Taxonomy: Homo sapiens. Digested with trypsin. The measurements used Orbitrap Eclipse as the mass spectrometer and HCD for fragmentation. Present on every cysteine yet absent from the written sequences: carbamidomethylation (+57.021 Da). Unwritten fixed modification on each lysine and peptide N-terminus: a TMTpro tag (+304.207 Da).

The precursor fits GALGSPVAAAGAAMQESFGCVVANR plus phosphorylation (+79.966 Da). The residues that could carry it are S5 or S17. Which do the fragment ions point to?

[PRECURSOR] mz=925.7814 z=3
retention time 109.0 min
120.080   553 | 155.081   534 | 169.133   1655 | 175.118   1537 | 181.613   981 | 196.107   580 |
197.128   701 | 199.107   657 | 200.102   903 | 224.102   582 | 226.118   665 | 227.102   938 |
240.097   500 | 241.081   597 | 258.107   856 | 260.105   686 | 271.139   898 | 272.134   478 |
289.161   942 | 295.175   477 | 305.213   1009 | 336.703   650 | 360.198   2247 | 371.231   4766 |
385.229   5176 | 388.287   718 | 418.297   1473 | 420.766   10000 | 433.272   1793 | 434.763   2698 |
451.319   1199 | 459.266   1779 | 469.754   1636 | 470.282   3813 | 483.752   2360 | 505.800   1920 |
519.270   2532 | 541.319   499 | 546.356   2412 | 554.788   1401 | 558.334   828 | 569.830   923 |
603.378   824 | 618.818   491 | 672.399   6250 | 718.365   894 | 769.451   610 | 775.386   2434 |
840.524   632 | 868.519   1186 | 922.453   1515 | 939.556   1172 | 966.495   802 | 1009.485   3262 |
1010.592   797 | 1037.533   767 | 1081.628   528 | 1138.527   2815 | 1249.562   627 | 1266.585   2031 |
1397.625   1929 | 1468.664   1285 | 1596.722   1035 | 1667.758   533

S5 is the modified position, so the peptide reads GALGS[Phospho]PVAAAGAAMQESFGCVVANR. Evidence: y9 at 1009.485, y10 at 1138.527 and y11 at 1266.585. Fits S5. Does not fit S17.

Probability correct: 99%
Fragment assignments: 175.118 -> y1, 289.161 -> y2, 360.198 -> y3, 459.266 -> y4, 558.334 -> y5, 718.365 -> y6, 775.386 -> y7, 922.453 -> y8, 1009.485 -> y9, 1138.527 -> y10, 1266.585 -> y11, 1397.625 -> y12, 1468.664 -> y13, 1596.722 -> y15, 1667.758 -> y16, 433.272 -> b2, 546.356 -> b3, 603.378 -> b4, 966.495 -> b7, 1037.533 -> b8, 272.134 -> y2-17, 1249.562 -> y11-17, 672.399 -> b5-98, 769.451 -> b6-98, 868.519 -> b7-98, 939.556 -> b8-98, 1010.592 -> b9-98, 1081.628 -> b10-98, 169.133 -> int PV-28, 197.128 -> int PV, 200.102 -> int AAG, 240.097 -> int QE-18, 258.107 -> int QE, 260.105 -> int MQ, 271.139 -> int AAAG, 120.080 -> immonium F, 305.213 -> whole tag